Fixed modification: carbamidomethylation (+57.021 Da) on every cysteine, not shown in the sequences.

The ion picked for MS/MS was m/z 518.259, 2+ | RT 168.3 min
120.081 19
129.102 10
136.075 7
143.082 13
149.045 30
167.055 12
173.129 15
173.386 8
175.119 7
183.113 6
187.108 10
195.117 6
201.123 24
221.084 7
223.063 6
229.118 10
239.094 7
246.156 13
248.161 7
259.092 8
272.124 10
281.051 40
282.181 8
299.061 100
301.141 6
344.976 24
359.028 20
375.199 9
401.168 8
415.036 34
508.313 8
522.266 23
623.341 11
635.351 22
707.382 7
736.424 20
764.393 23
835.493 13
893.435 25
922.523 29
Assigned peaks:
ion	m/z
Imm-F	120.08
b1	143.08
y1	175.12
y2	246.16
b2	272.12
y3	375.20
b3	401.17
y4	522.27
y5	635.35
y6	764.39
y7	893.44
Likeliest peptide: [+43.0058]-VEELFEAR
How sure: 90%
Next best: nothing close
Mods: carbamylation on the N-terminus | Formula: C45H70N12O16 | Monoisotopic mass: 1034.5033 Da | Matched intensity: 26% | Backbone bonds with an ion: 7 of 7 | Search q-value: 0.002

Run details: Sample conditions: organism: human gut microbiota; material: fecal microbes (stool). Digestion of the proteins employed trypsin. Measured on Orbitrap Fusion (HCD).